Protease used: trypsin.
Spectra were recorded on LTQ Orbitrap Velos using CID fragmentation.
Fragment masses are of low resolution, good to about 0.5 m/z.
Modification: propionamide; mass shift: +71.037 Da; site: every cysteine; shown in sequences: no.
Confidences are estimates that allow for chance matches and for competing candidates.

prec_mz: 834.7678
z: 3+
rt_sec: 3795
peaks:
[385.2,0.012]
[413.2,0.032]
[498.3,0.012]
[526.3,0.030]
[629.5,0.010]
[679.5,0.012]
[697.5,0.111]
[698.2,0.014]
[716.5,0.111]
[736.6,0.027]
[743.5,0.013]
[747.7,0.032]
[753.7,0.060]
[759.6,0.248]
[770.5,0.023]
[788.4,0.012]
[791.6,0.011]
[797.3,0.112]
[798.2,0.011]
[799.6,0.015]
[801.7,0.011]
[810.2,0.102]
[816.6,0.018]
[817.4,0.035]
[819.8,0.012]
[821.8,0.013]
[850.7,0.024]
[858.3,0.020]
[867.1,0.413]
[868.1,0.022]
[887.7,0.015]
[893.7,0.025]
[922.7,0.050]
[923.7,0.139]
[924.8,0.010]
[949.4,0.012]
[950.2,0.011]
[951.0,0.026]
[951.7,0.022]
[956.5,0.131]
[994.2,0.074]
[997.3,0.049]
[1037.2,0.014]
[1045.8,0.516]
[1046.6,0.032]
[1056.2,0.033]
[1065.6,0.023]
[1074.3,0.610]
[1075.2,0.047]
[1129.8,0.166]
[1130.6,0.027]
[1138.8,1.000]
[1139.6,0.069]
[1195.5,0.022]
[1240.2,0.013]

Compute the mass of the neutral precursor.
Subtract 1.00728 from the m/z and multiply the result by 3: 2501.282 Da.

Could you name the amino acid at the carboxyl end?
K, that is, lysine.

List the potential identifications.
IIEGPFLNFNGSIEEVNPEKQK (99%)

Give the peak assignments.
736.6 [y(13)^2]; 810.2 [y(14)^2]; 867.1 [y(15)^2]; 923.7 [y(16)^2]; 997.3 [y(17)^2]; 1045.8 [y(18)^2]; 697.5 [y(18)^3]; 1074.3 [y(19)^2]; 716.5 [y(19)^3]; 1138.8 [y(20)^2]; 759.6 [y(20)^3]; 797.3 [y(21)^3]; 413.2 [b(4)]; 770.5 [b(7)]; 1129.8 [y(20)-18^2]

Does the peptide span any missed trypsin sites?
1, namely after K20.

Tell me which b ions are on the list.
b4 and b7.

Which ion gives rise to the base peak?
The ion observed at m/z 1138.8 is y(20)^2. It represents the last 20 residues (EGPFLNFNGSIEEVNPEKQK), charge 2+.